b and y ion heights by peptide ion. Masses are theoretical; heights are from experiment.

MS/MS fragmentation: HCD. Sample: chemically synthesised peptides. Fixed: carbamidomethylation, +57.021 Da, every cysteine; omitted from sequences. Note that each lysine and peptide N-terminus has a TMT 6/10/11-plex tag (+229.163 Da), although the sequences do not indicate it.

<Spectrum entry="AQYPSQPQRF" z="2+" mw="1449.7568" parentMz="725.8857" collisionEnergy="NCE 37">
<mzs>166.086 301.207 322.187 429.266 547.299 592.329 643.346 675.357 689.382 762.389 776.414 859.442 904.473 1022.505 1129.584 1150.564</mzs>
<intensities>300 5200 800 9101 3000 9999 2400 700 400 700 2900 9799 7997 3899 900 4399</intensities>
<assignment>"y1" "b1" "y2" "b2" "y4" "b3" "b9²⁺" "y5" "b4" "y6" "b5" "y7" "b6" "y8" "b8" "y9"</assignment>
</Spectrum>

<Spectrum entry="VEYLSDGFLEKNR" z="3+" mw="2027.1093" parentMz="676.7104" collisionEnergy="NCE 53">
<mzs>175.119 289.162 323.714 329.239 458.281 546.822 621.345 646.420 734.429 775.462 821.461 936.488 993.509 1092.636 1140.578</mzs>
<intensities>4099 700 300 5000 9999 300 4399 400 1000 200 200 1200 500 300 200</intensities>
<assignment>"y1" "y2" "y3²⁺" "b1" "b2" "y7²⁺" "b3" "y3" "b4" "y4" "b5" "b6" "b7" "y7" "b8"</assignment>
</Spectrum>

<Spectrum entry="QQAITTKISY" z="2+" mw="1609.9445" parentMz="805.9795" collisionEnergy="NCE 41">
<mzs>269.113 358.229 486.287 557.324 615.385 670.409 671.927 739.455 771.456 840.503 872.504 941.551 1054.635 1125.672 1253.730</mzs>
<intensities>200 7499 8500 9999 1999 5200 300 1700 2600 1600 1999 2700 1600 700 600</intensities>
<assignment>"y2" "b1" "b2" "b3" "b7²⁺" "b4" "b8²⁺" "y4" "b5" "y5" "b6" "y6" "y7" "y8" "y9"</assignment>
</Spectrum>

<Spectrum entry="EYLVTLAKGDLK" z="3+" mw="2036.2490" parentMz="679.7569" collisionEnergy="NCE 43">
<mzs>359.213 376.276 489.360 509.837 522.276 545.355 601.897 604.387 635.360 652.421 661.408 688.931 701.955 717.442 734.429 758.497 774.956 831.498 835.476 840.029 948.560 1018.666 1019.597 1089.703 1202.787 1303.835 1402.903</mzs>
<intensities>9999 4099 8197 700 7299 1400 1100 900 7099 1500 3701 700 1100 200 3999 700 2500 200 2700 600 1000 800 1000 700 400 500 200</intensities>
<assignment>"b1" "y1" "y2" "y5²⁺" "b2" "y6²⁺" "y7²⁺" "y3" "b3" "y8²⁺" "y4" "b8²⁺" "y9²⁺" "b9²⁺" "b4" "y10²⁺" "b10²⁺" "b11²⁺" "b5" "y11²⁺" "b6" "y5" "b7" "y6" "y7" "y8" "y9"</assignment>
</Spectrum>

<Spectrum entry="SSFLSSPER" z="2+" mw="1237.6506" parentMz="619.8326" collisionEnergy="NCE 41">
<mzs>175.119 304.162 317.202 401.214 404.234 488.246 551.303 575.278 664.387 688.362 751.419 835.431 838.451 922.463</mzs>
<intensities>9999 200 2300 2300 3701 1200 7997 1500 4799 1100 3899 800 1800 1400</intensities>
<assignment>"y1" "y2" "b1" "y3" "b2" "y4" "b3" "y5" "b4" "y6" "b5" "y7" "b6" "y8"</assignment>
</Spectrum>

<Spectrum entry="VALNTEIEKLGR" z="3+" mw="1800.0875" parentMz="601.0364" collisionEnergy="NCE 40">
<mzs>173.116 175.119 232.140 329.239 345.224 351.745 400.276 416.266 472.808 513.360 537.329 587.853 627.403 644.875 701.417 702.482 728.450 728.942 736.935 785.484 813.995 831.525 857.493 944.609 970.577 1073.652 1099.620 1174.699 1288.742 1401.826 1472.863</mzs>
<intensities>400 6498 2199 8197 1899 3999 9999 800 5200 7699 700 1200 7597 1999 2900 1700 4299 2900 7099 800 3701 2400 6000 2600 1400 1600 1899 2199 2600 900 1500</intensities>
<assignment>"y3²⁺" "y1" "y2" "b1" "y3" "y4²⁺" "b2" "y5²⁺" "y6²⁺" "b3" "y7²⁺" "y8²⁺" "b4" "y9²⁺" "y10²⁺" "y4" "b5" "b9²⁺" "y11²⁺" "b10²⁺" "b11²⁺" "y5" "b6" "y6" "b7" "y7" "b8" "y8" "y9" "y10" "y11"</assignment>
</Spectrum>

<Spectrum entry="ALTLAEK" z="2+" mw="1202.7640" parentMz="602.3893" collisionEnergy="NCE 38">
<mzs>301.207 376.276 414.291 505.318 515.339 576.355 628.423 689.440 699.460 790.487 828.503 903.571</mzs>
<intensities>9999 6401 6000 3200 5400 5200 3200 2600 2600 3300 1700 2500</intensities>
<assignment>"b1" "y1" "b2" "y2" "b3" "y3" "b4" "y4" "b5" "y5" "b6" "y6"</assignment>
</Spectrum>

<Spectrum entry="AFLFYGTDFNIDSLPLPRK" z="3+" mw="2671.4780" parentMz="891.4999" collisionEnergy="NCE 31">
<mzs>301.207 315.218 376.276 420.287 448.276 476.829 520.345 561.360 629.430 634.400 691.422 708.428 764.956 839.566 871.492 872.993 901.504 928.513 952.651 983.036 1029.561 1039.682 1056.570 1113.112 1144.588 1149.112 1154.709 1186.646 1267.794 1291.656 1381.836 1405.699 1518.783 1528.905 1633.810</mzs>
<intensities>1999 400 600 1600 2199 400 9999 2800 800 400 400 3200 3000 3200 2400 400 2600 800 400 2600 600 1200 2600 1600 2400 200 1800 1400 200 600 400 800 200 200 1400</intensities>
<assignment>"b1" "y3²⁺" "y1" "y5²⁺" "b2" "y6²⁺" "y7²⁺" "b3" "y3" "y9²⁺" "y10²⁺" "b4" "y11²⁺" "y5" "b5" "y13²⁺" "y14²⁺" "b6" "y6" "y15²⁺" "b7" "y7" "y16²⁺" "y17²⁺" "b8" "b18²⁺" "y8" "y18²⁺" "y9" "b9" "y10" "b10" "b11" "y11" "b12"</assignment>
</Spectrum>

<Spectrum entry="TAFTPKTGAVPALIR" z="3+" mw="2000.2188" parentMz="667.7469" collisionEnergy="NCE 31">
<mzs>175.119 331.218 402.255 549.323 552.845 569.377 603.368 650.371 667.398 676.435 716.932 726.959 796.504 800.493 800.977 836.011 857.519 897.552 914.061</mzs>
<intensities>600 200 200 200 200 200 200 300 9999 600 900 200 100 300 700 400 600 200 500</intensities>
<assignment>"y1" "b1" "b2" "b3" "b6²⁺" "y5" "b7²⁺" "b4" "b9²⁺" "y11²⁺" "b10²⁺" "y12²⁺" "y8" "y13²⁺" "b12²⁺" "y14²⁺" "b13²⁺" "y9" "b14²⁺"</assignment>
</Spectrum>

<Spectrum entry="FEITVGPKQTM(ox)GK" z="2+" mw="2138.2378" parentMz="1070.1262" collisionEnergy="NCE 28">
<mzs>376.276 377.239 433.297 506.281 619.365 632.378 660.889 720.413 760.947 817.489 819.481 876.503 882.010 1263.750 1320.771 1419.839 1520.887</mzs>
<intensities>9999 1000 1200 2500 2800 1500 2300 3401 1300 1000 7201 2500 3000 1100 3200 800 1400</intensities>
<assignment>"y1" "b1" "y2" "b2" "b3" "y7²⁺" "y8²⁺" "b4" "y10²⁺" "y11²⁺" "b5" "b6" "y12²⁺" "y7" "y8" "y9" "y10"</assignment>
</Spectrum>

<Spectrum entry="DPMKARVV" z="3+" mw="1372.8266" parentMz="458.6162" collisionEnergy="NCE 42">
<mzs>118.086 217.155 345.197 373.256 401.279 442.250 444.293 465.778 501.296 515.326 573.290 932.591</mzs>
<intensities>400 500 9999 200 200 1400 400 7099 1200 8100 400 200</intensities>
<assignment>"y1" "y2" "b1" "y3" "y5²⁺" "b2" "y4" "b4²⁺" "b5²⁺" "y7²⁺" "b3" "y6"</assignment>
</Spectrum>

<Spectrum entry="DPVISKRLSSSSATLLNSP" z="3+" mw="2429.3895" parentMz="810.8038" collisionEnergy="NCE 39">
<mzs>116.071 203.103 345.197 442.250 541.318 627.900 654.402 727.958 741.434 814.990 845.488 858.506 894.025 944.549 945.547 1001.091 1057.633 1114.654</mzs>
<intensities>7099 5200 9999 300 800 300 500 300 300 1300 300 1800 3601 6498 1400 2300 600 800</intensities>
<assignment>"y1" "y2" "b1" "b2" "b3" "b7²⁺" "b4" "b9²⁺" "b5" "b11²⁺" "y14²⁺" "b12²⁺" "b13²⁺" "b14²⁺" "y16²⁺" "b15²⁺" "b16²⁺" "b17²⁺"</assignment>
</Spectrum>

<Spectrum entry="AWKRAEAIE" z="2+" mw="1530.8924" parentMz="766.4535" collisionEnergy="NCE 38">
<mzs>148.060 261.145 301.207 487.287 500.826 523.314 536.345 600.866 616.353 636.385 692.927 844.545 1045.620 1200.725 1231.700</mzs>
<intensities>1300 400 3100 900 2700 300 800 9999 700 7099 4899 700 800 700 1300</intensities>
<assignment>"y1" "y2" "b1" "b2" "b4²⁺" "y7²⁺" "b5²⁺" "b6²⁺" "y8²⁺" "b7²⁺" "b8²⁺" "b3" "y7" "b6" "y8"</assignment>
</Spectrum>

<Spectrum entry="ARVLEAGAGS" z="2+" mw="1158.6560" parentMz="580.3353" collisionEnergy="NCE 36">
<mzs>106.050 163.071 234.108 291.130 301.207 362.167 399.755 435.274 457.308 463.785 491.210 499.303 527.814 556.377 669.461 798.503 859.463 869.541 926.562 997.599 1054.621</mzs>
<intensities>1700 4599 700 700 800 500 5497 2099 500 8100 100 9799 9999 200 300 1300 500 700 1800 1000 300</intensities>
<assignment>"y1" "y2" "y3" "y4" "b1" "y5" "b5²⁺" "b6²⁺" "b2" "b7²⁺" "y6" "b8²⁺" "b9²⁺" "b3" "b4" "b5" "y9" "b6" "b7" "b8" "b9"</assignment>
</Spectrum>